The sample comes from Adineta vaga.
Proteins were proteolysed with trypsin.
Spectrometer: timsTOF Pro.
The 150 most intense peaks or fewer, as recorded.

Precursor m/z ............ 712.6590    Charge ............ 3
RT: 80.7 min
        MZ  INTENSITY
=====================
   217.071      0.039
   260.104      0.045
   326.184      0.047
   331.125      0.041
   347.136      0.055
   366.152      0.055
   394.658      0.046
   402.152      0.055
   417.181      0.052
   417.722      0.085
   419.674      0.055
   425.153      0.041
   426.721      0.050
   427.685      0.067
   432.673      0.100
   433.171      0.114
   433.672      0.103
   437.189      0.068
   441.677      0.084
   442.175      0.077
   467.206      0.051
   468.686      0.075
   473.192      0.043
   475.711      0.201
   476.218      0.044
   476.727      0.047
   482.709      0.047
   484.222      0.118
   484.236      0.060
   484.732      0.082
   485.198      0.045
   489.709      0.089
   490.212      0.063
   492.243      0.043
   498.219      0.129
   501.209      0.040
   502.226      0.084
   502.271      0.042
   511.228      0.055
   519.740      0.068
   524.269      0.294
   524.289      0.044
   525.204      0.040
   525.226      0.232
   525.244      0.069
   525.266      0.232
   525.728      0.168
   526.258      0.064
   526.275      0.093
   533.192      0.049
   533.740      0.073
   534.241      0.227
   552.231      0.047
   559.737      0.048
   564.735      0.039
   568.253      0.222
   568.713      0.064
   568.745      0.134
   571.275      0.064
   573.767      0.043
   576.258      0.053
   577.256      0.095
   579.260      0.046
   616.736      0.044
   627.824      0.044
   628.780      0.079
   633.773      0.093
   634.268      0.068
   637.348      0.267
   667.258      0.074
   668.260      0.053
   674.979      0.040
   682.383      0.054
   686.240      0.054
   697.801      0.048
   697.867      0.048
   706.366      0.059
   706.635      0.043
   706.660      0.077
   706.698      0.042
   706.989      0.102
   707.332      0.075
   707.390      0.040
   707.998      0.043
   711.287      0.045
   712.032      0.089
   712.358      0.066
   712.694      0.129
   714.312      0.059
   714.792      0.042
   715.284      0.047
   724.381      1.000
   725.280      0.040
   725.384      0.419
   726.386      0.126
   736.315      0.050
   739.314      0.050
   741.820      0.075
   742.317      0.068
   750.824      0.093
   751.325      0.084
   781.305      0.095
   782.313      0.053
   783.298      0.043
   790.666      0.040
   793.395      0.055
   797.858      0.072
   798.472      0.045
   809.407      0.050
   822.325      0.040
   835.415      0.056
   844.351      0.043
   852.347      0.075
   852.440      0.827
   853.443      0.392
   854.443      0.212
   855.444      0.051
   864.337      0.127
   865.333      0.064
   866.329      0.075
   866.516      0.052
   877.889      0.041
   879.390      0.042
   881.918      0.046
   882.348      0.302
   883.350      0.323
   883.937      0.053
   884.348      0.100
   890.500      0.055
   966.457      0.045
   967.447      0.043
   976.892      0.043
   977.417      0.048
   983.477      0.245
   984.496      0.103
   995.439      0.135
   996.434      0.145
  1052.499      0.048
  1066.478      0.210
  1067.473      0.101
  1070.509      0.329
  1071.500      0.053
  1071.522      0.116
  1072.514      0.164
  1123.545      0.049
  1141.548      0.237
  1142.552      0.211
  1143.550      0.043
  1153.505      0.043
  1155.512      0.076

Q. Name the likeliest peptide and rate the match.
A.
- GNHGWDNTLASMQAIFM[+15.9949]AR: firm, 98%

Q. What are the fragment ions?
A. 331.125 is int. DNT, 347.136 is int. SMQ, 366.152 is b4, 426.721 is y7 2+, 432.673 is b8-H2O 2+, 433.171 is b8-NH3 2+, 433.672 is b8-NH3 2+ isotope, 441.677 is b8 2+, 442.175 is b8 2+ isotope, 489.709 is b9-NH3 2+, 490.212 is b9-NH3 2+ isotope, 492.243 is y8 2+, 498.219 is b9 2+, 525.226 is b10-NH3 2+, 525.728 is b10-NH3 2+ isotope, 533.740 is b10 2+, 552.231 is b5, 568.253 is b11-H2O 2+, 568.745 is b11-NH3 2+, 571.275 is y10 2+, 577.256 is b11 2+, 627.824 is y11 2+, 633.773 is b12-H2O 2+, 667.258 is b6, 668.260 is b6 isotope, 697.801 is b13-H2O 2+, 706.660 is prec-H2O 3+, 706.989 is prec-H2O 3+ isotope, 724.381 is y6, 725.384 is y6 isotope, 726.386 is y6 2nd isotope, 781.305 is b7, 782.313 is b7 isotope, 835.415 is y7-NH3, 852.440 is y7, 853.443 is y7 isotope, 854.443 is y7 2nd isotope, 855.444 is y7 3rd isotope, 864.337 is b8-H2O, 882.348 is b8, 883.350 is b8 isotope, 884.348 is b8 2nd isotope, 966.457 is y8-NH3, 977.417 is b9-H2O, 983.477 is y8, 995.439 is b9, 996.434 is b9 isotope, 1052.499 is y9-H2O, 1066.478 is b10, 1067.473 is b10 isotope, 1070.509 is y9, 1123.545 is y10-H2O, 1141.548 is y10, 1142.552 is y10 isotope, 1143.550 is y10 2nd isotope, 1153.505 is b11

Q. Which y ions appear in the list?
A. y6, y7, y8, y9, y10 and y11.